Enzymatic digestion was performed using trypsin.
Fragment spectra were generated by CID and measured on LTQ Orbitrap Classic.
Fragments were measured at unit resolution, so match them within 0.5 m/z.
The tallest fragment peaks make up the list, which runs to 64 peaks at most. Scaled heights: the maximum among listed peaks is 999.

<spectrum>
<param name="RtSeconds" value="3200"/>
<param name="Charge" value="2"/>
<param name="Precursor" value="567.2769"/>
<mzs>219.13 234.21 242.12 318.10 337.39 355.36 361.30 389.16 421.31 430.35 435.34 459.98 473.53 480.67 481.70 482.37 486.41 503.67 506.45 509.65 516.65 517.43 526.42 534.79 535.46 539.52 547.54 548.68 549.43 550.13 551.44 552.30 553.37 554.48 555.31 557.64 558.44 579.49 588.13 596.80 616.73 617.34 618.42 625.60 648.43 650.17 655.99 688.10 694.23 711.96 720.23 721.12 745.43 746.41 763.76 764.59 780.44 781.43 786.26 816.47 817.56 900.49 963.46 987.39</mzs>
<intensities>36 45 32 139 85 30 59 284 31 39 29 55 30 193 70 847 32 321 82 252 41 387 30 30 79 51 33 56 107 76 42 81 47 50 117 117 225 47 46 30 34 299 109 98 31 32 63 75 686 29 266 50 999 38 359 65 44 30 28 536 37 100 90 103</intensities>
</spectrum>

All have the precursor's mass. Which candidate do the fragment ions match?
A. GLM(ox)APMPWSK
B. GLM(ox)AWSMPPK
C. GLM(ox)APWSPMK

Answer: A
Matched b and y ions per candidate: 13 for A, 7 for B and 9 for C.

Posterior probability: 99%
Annotation: y6 745.43, y8++ 482.37, y7 816.47, y4 517.43, b6 617.34, b4 389.16, precursor-H2O++ 558.44, b3 318.10, b6 isotope 618.42, b9 987.39, b8 900.49, y8 963.46, a4 361.30, y2 234.21, y6 isotope 746.41, y7 isotope 817.56, b5 486.41, y5 648.43